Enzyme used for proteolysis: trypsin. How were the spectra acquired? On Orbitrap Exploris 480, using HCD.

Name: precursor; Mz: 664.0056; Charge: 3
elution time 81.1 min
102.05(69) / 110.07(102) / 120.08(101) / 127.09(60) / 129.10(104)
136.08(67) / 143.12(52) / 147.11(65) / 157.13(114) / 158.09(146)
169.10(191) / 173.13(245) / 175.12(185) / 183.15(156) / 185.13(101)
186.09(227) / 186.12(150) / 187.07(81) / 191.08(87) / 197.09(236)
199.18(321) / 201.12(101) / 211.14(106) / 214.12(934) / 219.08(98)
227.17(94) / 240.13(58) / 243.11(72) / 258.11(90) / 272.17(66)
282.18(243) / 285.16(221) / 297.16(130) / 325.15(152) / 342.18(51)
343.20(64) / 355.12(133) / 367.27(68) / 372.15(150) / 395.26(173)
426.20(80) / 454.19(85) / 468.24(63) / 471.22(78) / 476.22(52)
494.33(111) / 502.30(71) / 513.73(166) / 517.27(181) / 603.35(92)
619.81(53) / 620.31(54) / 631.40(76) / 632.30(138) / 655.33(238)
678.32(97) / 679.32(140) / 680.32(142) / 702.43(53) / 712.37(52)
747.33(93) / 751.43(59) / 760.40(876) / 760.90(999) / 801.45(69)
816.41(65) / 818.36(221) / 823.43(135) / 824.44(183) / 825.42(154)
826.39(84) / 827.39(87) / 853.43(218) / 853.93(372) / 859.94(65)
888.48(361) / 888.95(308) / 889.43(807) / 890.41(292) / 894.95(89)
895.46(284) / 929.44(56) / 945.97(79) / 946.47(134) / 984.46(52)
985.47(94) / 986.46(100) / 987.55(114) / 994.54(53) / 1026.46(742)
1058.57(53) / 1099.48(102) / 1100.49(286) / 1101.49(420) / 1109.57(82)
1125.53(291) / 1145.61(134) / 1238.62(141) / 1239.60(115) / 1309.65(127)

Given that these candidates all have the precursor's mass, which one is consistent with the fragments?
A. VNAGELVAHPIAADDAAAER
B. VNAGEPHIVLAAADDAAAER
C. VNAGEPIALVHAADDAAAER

The answer is C, VNAGEPIALVHAADDAAAER.

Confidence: 99%
Peak annotations: 175.12 -> y1; 517.27 -> y5; 632.30 -> y6; 747.33 -> y7; 818.36 -> y8; 1026.46 -> y10; 513.73 -> y10++; 1125.53 -> y11; 1238.62 -> y12; 619.81 -> y12++; 1309.65 -> y13; 655.33 -> y13++; 760.40 -> y15++; 853.43 -> y17++; 888.95 -> y18++; 945.97 -> y19++; 214.12 -> b2; 285.16 -> b3; 342.18 -> b4; 471.22 -> b5; 158.09 -> y1-NH3; 816.41 -> y16-NH3++; 197.09 -> b2-NH3; 325.15 -> b4-NH3; 454.19 -> b5-NH3; 186.12 -> a2; 243.11 -> internal NAG; 258.11 -> internal AGE; 282.18 -> internal PIA; 372.15 -> internal NAGE; 395.26 -> internal PIAL; 494.33 -> internal PIALV; 631.40 -> internal PIALVH; 102.05 -> imm E; 110.07 -> imm H; 620.31 -> y12++ M+1; 760.90 -> y15++ M+1; 853.93 -> y17++ M+1; 946.47 -> y19++ M+1